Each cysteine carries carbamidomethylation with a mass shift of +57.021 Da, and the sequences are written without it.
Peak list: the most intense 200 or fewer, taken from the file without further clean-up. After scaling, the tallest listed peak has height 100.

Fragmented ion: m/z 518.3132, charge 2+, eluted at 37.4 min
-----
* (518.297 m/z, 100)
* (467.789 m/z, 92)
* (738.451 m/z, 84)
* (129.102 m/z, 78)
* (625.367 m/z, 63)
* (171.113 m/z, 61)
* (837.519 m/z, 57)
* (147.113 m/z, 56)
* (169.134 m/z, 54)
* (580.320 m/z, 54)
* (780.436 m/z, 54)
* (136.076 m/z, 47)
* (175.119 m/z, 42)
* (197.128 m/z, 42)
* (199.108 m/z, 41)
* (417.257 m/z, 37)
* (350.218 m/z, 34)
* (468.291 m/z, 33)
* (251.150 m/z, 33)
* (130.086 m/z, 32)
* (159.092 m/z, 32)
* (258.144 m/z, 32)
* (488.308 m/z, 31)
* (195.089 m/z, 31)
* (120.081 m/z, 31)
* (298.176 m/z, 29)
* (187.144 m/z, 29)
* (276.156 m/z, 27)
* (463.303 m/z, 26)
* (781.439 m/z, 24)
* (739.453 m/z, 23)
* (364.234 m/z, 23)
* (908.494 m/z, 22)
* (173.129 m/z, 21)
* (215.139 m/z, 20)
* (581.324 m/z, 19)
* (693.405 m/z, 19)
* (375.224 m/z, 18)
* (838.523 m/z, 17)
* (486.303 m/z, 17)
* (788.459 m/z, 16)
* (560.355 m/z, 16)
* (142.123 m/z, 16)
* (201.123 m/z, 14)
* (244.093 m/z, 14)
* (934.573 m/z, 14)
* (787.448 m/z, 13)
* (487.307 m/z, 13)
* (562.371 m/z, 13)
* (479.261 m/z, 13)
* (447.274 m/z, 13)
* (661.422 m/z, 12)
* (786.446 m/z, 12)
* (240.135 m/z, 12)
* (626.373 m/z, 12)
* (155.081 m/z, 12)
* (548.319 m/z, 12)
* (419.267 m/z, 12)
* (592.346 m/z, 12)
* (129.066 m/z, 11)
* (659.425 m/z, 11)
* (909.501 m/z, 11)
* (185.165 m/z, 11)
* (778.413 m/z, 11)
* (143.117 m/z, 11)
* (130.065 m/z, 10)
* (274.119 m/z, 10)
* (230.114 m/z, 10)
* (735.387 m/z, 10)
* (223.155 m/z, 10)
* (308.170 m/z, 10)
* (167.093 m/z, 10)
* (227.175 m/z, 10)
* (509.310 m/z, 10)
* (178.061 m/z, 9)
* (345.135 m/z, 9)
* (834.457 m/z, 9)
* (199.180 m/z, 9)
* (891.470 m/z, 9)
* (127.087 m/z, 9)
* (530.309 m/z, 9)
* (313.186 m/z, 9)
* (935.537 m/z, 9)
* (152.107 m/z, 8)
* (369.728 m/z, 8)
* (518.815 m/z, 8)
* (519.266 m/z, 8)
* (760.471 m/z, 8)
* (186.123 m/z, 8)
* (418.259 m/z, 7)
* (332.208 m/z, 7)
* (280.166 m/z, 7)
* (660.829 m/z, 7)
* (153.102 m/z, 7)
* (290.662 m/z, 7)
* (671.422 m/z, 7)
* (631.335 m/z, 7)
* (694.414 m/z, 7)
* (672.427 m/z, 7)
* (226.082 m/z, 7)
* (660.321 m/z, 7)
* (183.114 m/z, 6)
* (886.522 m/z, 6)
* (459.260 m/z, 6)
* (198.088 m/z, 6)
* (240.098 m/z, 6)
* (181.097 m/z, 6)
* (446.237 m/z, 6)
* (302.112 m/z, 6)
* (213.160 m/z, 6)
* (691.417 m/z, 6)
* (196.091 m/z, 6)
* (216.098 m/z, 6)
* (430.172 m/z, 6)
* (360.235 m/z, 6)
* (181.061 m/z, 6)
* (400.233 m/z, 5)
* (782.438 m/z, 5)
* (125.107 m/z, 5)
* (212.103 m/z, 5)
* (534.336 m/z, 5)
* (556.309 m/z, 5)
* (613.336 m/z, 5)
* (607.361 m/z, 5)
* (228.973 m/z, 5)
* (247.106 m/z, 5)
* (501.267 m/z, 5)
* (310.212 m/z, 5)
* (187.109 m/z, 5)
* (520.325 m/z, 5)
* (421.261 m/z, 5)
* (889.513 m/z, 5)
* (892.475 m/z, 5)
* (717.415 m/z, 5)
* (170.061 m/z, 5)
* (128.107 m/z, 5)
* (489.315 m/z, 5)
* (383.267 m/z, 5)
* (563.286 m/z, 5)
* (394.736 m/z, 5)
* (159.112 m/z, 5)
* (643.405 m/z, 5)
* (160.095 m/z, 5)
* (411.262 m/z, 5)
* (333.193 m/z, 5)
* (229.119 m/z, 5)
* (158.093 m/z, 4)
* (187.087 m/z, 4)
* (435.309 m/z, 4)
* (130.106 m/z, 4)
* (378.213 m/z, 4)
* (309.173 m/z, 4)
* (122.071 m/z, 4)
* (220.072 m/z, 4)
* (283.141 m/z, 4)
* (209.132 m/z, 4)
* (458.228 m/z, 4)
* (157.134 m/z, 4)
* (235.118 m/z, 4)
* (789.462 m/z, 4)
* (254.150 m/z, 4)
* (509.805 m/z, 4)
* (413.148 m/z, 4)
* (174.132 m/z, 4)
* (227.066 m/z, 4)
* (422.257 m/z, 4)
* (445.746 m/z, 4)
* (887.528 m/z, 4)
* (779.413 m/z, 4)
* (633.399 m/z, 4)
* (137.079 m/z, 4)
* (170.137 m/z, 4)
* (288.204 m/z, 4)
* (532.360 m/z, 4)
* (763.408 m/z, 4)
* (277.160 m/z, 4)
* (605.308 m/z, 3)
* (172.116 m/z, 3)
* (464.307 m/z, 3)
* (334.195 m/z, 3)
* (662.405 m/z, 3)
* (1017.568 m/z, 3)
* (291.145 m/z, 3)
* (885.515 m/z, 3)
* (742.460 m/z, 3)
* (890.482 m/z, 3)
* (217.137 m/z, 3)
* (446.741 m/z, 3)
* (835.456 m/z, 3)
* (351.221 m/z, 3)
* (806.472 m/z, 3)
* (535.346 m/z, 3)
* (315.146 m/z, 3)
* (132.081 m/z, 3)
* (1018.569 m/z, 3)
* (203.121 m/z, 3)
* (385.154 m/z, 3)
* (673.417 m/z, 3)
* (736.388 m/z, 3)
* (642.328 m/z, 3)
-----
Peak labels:
147.113 y(1)
276.156 y(2)
375.224 y(3)
488.308 y(4)
625.367 y(5)
313.186 y(5)++
738.451 y(6)
369.728 y(6)++
837.519 y(7)
419.267 y(7)++
934.573 y(8)
467.789 y(8)++
199.108 b(2)
298.176 b(3)
411.262 b(4)
548.319 b(5)
760.471 b(7)
889.513 b(8)
129.102 y(1)-H2O
130.086 y(1)-NH3
258.144 y(2)-H2O
607.361 y(5)-H2O
181.097 b(2)-H2O
280.166 b(3)-H2O
530.309 b(5)-H2O
742.460 b(7)-H2O
171.113 a(2)
383.267 a(4)
520.325 a(5)
509.310 parent-H2O++
509.805 parent-NH3++
310.212 internal-PVI
350.218 internal-VIH
364.234 internal-IHL
447.274 internal-PVIH
463.303 internal-VIHL
479.261 internal-HLVE
560.355 internal-PVIHL
659.425 internal-PVIHLV
130.106 y(1)-H2O M+1
172.116 a(2) M+1
277.160 y(2) M+1
351.221 internal-VIH M+1
464.307 internal-VIHL M+1
468.291 y(8)++ M+1
489.315 y(4) M+1
626.373 y(5) M+1
739.453 y(6) M+1
838.523 y(7) M+1
First choice: TPVIHLVEK
Assignment confidence: confident, 99%
Molecular formula: C48H82N12O13 | Monoisotopic mass: 1034.6124 Da | Precursor mass error: -0.6 ppm | Bond coverage: 8 of 8 | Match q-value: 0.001

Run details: Sample conditions: organism: Metallosphaera javensis; material: whole cells; treatment: none (host monoculture). For digestion, trypsin was used. Acquisition details: instrument Orbitrap Exploris 480, fragmentation HCD.